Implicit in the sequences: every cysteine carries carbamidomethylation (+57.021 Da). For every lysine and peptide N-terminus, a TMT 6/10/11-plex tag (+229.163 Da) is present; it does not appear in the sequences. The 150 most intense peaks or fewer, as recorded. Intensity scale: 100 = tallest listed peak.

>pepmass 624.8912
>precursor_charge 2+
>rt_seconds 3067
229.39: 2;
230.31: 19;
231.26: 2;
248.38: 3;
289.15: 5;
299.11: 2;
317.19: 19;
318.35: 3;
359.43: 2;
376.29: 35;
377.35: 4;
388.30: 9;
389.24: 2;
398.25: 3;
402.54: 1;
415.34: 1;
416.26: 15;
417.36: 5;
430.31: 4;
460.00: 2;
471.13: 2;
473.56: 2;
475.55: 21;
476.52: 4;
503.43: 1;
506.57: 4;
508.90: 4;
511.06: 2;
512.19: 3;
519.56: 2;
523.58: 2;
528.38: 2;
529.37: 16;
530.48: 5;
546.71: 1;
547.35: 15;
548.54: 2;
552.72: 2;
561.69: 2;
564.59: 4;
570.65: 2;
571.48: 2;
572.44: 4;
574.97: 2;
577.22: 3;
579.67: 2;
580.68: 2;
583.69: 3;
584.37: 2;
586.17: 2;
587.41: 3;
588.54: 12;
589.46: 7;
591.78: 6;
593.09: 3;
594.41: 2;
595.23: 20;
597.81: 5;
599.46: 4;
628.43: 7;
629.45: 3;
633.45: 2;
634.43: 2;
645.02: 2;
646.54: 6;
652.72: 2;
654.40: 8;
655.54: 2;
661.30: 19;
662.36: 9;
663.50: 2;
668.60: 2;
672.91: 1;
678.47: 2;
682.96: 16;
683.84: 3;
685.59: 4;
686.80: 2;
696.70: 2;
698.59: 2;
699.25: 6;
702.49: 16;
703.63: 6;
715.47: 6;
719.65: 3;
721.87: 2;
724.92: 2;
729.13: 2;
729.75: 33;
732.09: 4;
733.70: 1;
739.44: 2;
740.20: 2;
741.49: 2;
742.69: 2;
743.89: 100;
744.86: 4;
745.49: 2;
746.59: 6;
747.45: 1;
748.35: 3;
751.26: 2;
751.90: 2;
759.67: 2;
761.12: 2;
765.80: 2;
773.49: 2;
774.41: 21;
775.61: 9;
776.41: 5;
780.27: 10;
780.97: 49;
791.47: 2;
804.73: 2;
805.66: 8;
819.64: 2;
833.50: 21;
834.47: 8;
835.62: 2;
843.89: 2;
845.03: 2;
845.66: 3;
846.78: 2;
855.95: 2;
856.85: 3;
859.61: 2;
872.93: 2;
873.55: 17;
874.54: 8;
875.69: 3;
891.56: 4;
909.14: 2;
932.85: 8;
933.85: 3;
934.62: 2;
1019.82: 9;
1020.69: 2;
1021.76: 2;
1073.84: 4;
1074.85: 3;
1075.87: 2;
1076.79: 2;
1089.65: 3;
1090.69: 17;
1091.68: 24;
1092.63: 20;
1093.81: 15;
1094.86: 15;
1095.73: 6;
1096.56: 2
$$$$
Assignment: SVMNLVK
Match probability: 99%
PTMs: only the fixed ones | Molecular formula: C50[13C]8H103N11[15N]2O14S | Error: +0.1 ppm | Explained intensity: 30% | Cleavages seen: 6 of 6 | Order taken from the database: none
Fragment annotation:
y1: 376.29
y2: 475.55
y3: 588.54
y4: 702.49
y5: 833.50
b1: 317.19
b2: 416.26
b3: 547.35
b4: 661.30
b5: 774.41
b6: 873.55
b2-H2O: 398.25
b3-H2O: 529.37
a1: 289.15
a2: 388.30
y1 13C: 377.35
y2 13C: 476.52
b3-H2O 13C: 530.48
b3 13C: 548.54
b4 13C: 662.36
y4 13C: 703.63
y5 13C: 834.47
b6 13C: 874.54

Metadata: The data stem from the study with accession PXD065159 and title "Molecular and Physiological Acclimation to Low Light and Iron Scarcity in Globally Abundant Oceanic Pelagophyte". The sample is from Pelagomonas calceolata. Sample conditions: strain: CCMP1756; material: cells; medium: Aquil synthetic seawater; mixed conditions: iron replete, deplete and resupply at high and low light, day and night, plus pooled reference; fraction: 9. Enzyme used for proteolysis: trypsin. The instrument in this experiment was LTQ Orbitrap Velos; ions were fragmented by CID. Fragment masses are of low resolution, good to about 0.5 m/z.